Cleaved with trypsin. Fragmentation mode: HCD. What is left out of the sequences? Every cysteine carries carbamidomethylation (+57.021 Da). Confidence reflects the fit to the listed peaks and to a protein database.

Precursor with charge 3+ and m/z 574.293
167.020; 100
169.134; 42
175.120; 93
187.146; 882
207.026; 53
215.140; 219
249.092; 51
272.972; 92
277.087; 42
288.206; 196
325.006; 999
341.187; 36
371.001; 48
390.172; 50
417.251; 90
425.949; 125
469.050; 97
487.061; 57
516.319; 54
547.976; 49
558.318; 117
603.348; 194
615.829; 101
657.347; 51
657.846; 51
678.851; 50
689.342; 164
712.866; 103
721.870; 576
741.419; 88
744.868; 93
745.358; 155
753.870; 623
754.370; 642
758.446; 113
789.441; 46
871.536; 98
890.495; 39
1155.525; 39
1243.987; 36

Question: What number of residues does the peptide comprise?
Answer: Residue count: 14.

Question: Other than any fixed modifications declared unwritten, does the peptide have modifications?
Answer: Yes, the following: oxidation on M4.

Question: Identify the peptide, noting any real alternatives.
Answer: TLEM[Oxidation]DRENLSVEIR
ID confidence: high, 99%

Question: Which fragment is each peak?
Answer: y1 = 175.12; y2 = 288.21; y3 = 417.25; y4 = 516.32; y5 = 603.35; y9^2+ = 558.32; y10^2+ = 615.83; y11^2+ = 689.34; y12^2+ = 753.87; b2 = 215.14; y11-CH4SO^2+ = 657.35; y12-CH4SO^2+ = 721.87; y12-H2O^2+ = 744.87; y12-NH3^2+ = 745.36; a2 = 187.15; internal EM[Oxidation]-CO = 249.09; internal EM[Oxidation] = 277.09; internal LEM[Oxidation] = 390.17; y11-CH4SO^2+ isotope = 657.85; y12^2+ isotope = 754.37

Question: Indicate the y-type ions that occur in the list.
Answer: y1, y2, y3, y4, y5, y9, y10, y11 and y12.